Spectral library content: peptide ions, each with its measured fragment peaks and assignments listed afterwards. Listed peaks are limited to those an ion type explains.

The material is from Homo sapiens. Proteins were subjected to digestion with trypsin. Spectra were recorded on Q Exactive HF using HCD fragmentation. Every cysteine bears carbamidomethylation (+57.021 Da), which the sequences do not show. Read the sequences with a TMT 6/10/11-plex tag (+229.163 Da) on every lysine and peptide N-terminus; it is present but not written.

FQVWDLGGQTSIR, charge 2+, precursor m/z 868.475
112.087|5 = Imm-R-NH3; 120.081|12 = Imm-F; 158.092|6 = y1-NH3; 159.092|8 = Imm-W; 173.129|6 = int SI-CO; 175.119|24 = y1; 186.087|3 = int GQ; 201.123|3 = int SI
230.170|100 = whole tag; 271.177|5 = y2-NH3; 302.113|4 = int WD; 349.243|13 = a1; 375.235|3 = y3; 377.238|23 = b1; 459.256|3 = y4-NH3; 477.302|9 = a2
505.297|33 = b2; 576.372|7 = a3; 604.366|15 = b3; 718.385|7 = y7; 831.468|37 = y8; 905.472|25 = b5; 946.497|6 = y9; 1018.554|4 = b6
1075.579|3 = b7; 1132.573|11 = y10; 1231.642|7 = y11; 1359.700|5 = y12
ID confidence: high

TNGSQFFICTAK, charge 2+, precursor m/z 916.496
120.081|16 = Imm-F; 133.043|3 = Imm-C(cam); 172.072|3 = int NG; 230.170|100 = whole tag; 303.223|11 = a1; 331.217|18 = b1; 376.276|33 = y1; 417.265|4 = a2
445.261|11 = b2; 447.312|15 = y2; 474.288|4 = a3; 502.282|9 = b3; 548.361|12 = y3; 561.320|11 = a4; 571.304|4 = b4-H2O; 589.316|14 = b4
689.378|13 = a5; 691.368|2 = y4-NH3; 699.362|5 = b5-H2O; 708.392|19 = y4; 717.373|38 = b5; 821.476|13 = y5; 836.447|15 = a6; 864.442|34 = b6
968.544|10 = y6; 983.516|11 = a7; 1011.511|19 = b7; 1096.601|3 = a8; 1115.612|7 = y7; 1124.594|9 = b8; 1284.620|2 = b9; 1330.706|2 = y9
ID confidence: high

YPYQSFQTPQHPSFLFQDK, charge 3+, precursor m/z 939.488
110.072|85 = Imm-H; 120.081|40 = Imm-F; 136.076|5 = Imm-Y; 167.082|8 = int PS-H2O; 185.092|8 = int PS; 198.124|4 = int PQ-CO; 207.113|7 = int SF-CO; 226.119|16 = int PQ
230.170|100 = whole tag; 233.129|10 = int PY-CO; 235.108|5 = int SF; 235.119|19 = int HP; 261.123|7 = int PY; 276.134|7 = int FQ; 314.150|13 = int PSF-H2O; 332.160|13 = int PSF
363.177|7 = int PQH; 365.239|27 = a1; 376.276|57 = y1; 389.182|14 = int PYQ; 393.233|47 = b1; 445.245|5 = int PSFL; 476.214|4 = int PYQS; 490.286|4 = b2
491.303|17 = y2; 602.333|5 = y3-NH3; 619.361|23 = y3; 625.355|5 = a3; 653.350|20 = b3; 665.362|4 = y9-H2O²⁺; 753.413|7 = a4; 766.429|28 = y4
781.408|24 = b4; 840.445|5 = a5; 850.429|12 = b5-H2O; 868.440|28 = b5; 879.513|12 = y5; 987.514|9 = a6; 1015.509|16 = b6; 1026.582|7 = y6
1113.614|10 = y7; 1115.570|6 = a7; 1143.567|19 = b7; 1210.667|37 = y8; 1216.621|5 = a8; 1244.615|14 = b8; 1469.725|5 = b10
ID confidence: high